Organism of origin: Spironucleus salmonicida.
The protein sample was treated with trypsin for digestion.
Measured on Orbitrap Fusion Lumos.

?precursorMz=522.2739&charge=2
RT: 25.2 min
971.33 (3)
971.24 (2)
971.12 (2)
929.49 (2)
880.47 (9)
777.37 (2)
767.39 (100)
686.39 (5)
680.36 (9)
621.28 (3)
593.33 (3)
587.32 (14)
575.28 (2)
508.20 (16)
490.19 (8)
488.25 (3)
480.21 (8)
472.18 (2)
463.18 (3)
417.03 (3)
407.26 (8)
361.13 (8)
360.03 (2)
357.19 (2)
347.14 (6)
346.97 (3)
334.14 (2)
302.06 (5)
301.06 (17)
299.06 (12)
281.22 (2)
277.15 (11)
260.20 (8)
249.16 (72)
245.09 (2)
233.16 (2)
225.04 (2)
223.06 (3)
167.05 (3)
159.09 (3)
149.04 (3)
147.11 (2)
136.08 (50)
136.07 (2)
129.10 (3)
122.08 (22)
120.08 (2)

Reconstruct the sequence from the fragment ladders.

The precursor at m/z 522.2739 with charge 2+ has a neutral mass of 1042.533 Da.

For the y series, read from the C-terminus and start from water plus a proton (19.018):
y1 147.11: +128.09 = K
y2 260.20: +113.09 = L/I
y3 407.26: +147.06 = F
y ion 593.33: +186.07 = a mass that would fit W, or A + D, or E + G
y ion 680.36: +87.03 = S
y ion 767.39: +87.03 = S
y ion 880.47: +113.08 = L/I
Beyond the last y ion, up to the whole peptide (MH+): 163.07 = Y

Combined: YLSS(186.07 Da)FLK. These steps give only the mass of each gap. Leu and Ile weigh the same, so both are written L.

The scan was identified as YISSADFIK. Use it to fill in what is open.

The gap of 186.07 is AD, calculated 186.064.
Total: 1042.534 Da calculated, 1042.533 Da from the precursor.

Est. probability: 99%
Peak labels: 147.11 y1, 260.20 y2, 407.26 y3, 593.33 y5, 680.36 y6, 767.39 y7, 880.47 y8, 277.15 b2, 129.10 y1-H2O, 249.16 a2, 334.14 ADF internal, 361.13 SSAD internal, 120.08 F immonium, 136.08 Y immonium
Apparently also in the isolation window: LGWVAVQNR [z=2] - 357.19 b3, 587.32 y5, 686.39 y6, 929.49 y8